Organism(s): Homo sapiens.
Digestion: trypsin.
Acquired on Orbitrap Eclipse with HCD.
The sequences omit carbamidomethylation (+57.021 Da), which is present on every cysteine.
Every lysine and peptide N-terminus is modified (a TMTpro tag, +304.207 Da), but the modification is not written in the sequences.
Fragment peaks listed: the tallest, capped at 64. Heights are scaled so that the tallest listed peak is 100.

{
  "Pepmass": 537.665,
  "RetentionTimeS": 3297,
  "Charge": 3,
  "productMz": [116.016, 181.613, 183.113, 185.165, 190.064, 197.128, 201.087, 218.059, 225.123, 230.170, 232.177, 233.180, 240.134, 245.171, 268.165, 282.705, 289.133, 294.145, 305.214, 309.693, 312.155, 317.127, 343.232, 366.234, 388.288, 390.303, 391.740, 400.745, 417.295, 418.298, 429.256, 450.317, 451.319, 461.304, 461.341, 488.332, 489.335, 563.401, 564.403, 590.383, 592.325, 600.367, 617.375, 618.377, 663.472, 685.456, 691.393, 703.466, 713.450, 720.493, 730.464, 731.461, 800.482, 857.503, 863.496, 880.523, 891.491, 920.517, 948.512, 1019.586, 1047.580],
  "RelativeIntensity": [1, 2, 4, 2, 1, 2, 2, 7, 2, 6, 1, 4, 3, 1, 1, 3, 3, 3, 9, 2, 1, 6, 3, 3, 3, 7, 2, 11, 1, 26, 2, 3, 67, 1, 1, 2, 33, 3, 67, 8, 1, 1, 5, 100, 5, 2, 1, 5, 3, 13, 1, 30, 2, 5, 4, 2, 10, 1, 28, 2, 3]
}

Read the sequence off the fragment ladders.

For the precursor at m/z 537.665 in charge state 3+, the neutral mass is 1609.973 Da.

y-ion series, C-terminus onward, starting at 19.018 (water plus a proton):
y1 451.319: +432.301 = K(+304.21)
y2 564.403: +113.084 = L/I
y3 663.472: +99.069 = V
y4 720.493: +57.021 = G
y5 880.523: +160.030 = C(+57.02)
Difference between MH+ and the last y ion: 730.46 = a stretch of undetermined residues

b ladder as read from the N-terminus, with a proton (1.007) as the base:
b1 418.298: +417.291 = L/I with the terminal +304.21
b2 489.335: +71.037 = A
b3 618.377: +129.042 = E
b4 731.461: +113.084 = L/I
b5 891.491: +160.030 = C(+57.02)
b6 948.512: +57.021 = G
b7 1047.580: +99.068 = V
From the end of the b ladder to the whole peptide (MH+, less water): 545.39 = possibly K(+304.21) + L/I (order not shown)

Match: LAELCGVLK, calculated mass 1609.972 Da. The steps do not tell L from I, so the letters chosen there are not shown by the ladders.

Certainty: confident, 99%
Assignments:
190.064 → int(CG-CO)
201.087 → int(AE)
218.059 → int(CG)
282.705 → y2++
305.214 → tag ion
317.127 → int(CGV)
390.303 → a1
418.298 → b1
451.319 → y1
461.341 → a2
489.335 → b2
564.403 → y2
590.383 → a3
600.367 → b3-H2O
618.377 → b3
663.472 → y3
703.466 → y4-NH3
713.450 → b4-H2O
720.493 → y4
731.461 → b4
863.496 → y5-NH3
880.523 → y5
891.491 → b5
920.517 → a6
948.512 → b6
1019.586 → a7
1047.580 → b7